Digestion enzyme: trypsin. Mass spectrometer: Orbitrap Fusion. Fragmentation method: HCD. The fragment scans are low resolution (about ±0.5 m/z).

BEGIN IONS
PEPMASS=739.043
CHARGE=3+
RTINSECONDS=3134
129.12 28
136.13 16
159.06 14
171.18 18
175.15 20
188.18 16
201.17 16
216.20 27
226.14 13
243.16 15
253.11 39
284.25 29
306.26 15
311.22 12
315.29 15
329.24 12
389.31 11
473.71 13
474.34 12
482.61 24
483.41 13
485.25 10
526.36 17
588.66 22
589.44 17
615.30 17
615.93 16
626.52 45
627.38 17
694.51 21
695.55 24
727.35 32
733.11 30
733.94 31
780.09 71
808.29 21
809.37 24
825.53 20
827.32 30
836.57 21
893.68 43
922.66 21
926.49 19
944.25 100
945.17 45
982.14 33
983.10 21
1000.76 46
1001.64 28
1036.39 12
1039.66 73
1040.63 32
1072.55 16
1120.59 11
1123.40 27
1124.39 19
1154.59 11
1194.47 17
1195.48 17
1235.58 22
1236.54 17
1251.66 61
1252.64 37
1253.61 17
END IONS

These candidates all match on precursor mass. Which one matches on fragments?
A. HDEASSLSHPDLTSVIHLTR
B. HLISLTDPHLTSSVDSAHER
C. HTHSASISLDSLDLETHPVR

A fits best. The matched b and y ions number 17 for A, 8 for B and 7 for C.

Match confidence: confident
Peak assignments:
- 1039.66: y9
- 780.09: b15-H2O^2
- 1251.66: y11
- 626.52: y11^2
- 253.11: b2
- 1252.64: y11 isotope
- 982.14: y18^2
- 1040.63: y9 isotope
- 827.32: b8
- 733.11: precursor-H2O^3
- 809.37: b8-H2O
- 482.61: b9^2
- 588.66: b11^2 or y16^3
- 836.57: b16-H2O^2
- 175.15: y1
- 825.53: y7
- 926.49: y8
- 526.36: y4
- 1154.59: y10
- 389.31: y3